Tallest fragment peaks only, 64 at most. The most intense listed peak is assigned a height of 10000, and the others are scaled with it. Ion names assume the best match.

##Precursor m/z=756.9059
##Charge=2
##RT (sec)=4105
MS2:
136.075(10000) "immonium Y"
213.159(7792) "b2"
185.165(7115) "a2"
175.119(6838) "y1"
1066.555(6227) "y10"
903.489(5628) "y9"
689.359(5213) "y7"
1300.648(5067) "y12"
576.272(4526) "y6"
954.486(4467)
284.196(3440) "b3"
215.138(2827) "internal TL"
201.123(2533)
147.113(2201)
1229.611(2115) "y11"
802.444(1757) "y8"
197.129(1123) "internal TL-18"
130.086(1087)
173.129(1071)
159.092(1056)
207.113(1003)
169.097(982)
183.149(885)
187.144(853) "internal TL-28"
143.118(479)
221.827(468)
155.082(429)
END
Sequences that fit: {"LVAYYTLIGASGQ(deam)R": "95%"}
Mods: deamidation on Q13
Calculated mass: 1511.7984 Da
Precursor mass error: -0.8 ppm
Bond coverage: 8 of 13
From protein: Complement C3 (C3, P01024)
Protein positions: 531-544
Neutral mass: 1511.797 Da

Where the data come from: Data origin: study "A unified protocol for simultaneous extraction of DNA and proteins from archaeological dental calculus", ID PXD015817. The sample derives from Homo sapiens. Experimental condition: material: archaeological dental calculus. The enzyme used for digestion was trypsin. Acquired on Q Exactive.